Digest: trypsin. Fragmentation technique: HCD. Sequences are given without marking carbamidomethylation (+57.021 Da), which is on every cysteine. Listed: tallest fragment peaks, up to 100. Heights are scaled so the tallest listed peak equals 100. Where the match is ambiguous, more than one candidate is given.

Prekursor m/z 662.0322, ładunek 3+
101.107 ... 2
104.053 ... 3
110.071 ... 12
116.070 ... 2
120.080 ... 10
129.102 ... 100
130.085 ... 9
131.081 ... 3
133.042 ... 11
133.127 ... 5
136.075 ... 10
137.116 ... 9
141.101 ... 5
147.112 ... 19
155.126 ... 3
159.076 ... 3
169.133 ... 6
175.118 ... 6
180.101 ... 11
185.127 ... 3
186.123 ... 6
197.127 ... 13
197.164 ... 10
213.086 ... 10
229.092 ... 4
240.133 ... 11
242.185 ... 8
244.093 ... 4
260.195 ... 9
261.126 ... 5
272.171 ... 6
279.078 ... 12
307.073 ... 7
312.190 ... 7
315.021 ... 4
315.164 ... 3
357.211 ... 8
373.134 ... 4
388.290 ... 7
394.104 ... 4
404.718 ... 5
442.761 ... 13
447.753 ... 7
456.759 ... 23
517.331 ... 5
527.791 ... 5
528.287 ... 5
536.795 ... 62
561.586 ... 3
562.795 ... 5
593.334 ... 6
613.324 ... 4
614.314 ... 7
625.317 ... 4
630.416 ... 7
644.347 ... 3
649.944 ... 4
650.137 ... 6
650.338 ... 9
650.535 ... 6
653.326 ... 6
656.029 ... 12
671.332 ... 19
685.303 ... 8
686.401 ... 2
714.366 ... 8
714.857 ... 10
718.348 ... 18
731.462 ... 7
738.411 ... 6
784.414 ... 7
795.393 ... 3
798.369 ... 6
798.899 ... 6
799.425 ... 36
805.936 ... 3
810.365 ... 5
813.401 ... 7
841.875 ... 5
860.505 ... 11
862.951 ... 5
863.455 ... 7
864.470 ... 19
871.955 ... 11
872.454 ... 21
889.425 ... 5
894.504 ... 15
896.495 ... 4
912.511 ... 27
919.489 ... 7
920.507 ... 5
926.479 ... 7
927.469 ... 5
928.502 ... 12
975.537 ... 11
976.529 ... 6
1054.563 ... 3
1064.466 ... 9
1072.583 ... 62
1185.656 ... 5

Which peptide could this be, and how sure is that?
KIDQEGKIPDETLEKLK [high]

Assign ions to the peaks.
{"a1": 101.107, "y1-H2O": 129.102, "y1-NH3": 130.085, "y1": 147.112, "int GK": 186.123, "int PD": 213.086, "b2": 242.185, "int DQ": 244.093, "y2": 260.195, "int EGK": 315.164, "b3": 357.211, "int DQE": 373.134, "y3": 388.290, "b8-H2O^2": 447.753, "b8^2": 456.759, "y4": 517.331, "y9-H2O^2": 527.791, "y9-NH3^2": 528.287, "y9^2": 536.795, "b10^2": 562.795, "y10^2": 593.334, "b5": 614.314, "y5": 630.416, "b6-H2O": 653.326, "prec-H2O^3": 656.029, "b6": 671.332, "int PDETLE": 685.303, "y6": 731.462, "b14^2": 798.899, "b7": 799.425, "y14-NH3^2": 805.936, "y7": 860.505, "b15^2": 862.951, "b15^2 isotope": 863.455, "y15^2": 871.955, "y15^2 isotope": 872.454, "b8-H2O": 894.504, "b8": 912.511, "b16^2": 919.489, "y16^2": 928.502, "y8": 975.537, "y9-H2O": 1054.563, "y9": 1072.583, "y10": 1185.656}

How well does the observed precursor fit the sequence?
Against the calculated m/z of 662.0369, the error is -7.1 ppm.

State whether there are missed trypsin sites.
Yes; the enzyme missed 3, after K1, K7 and K15.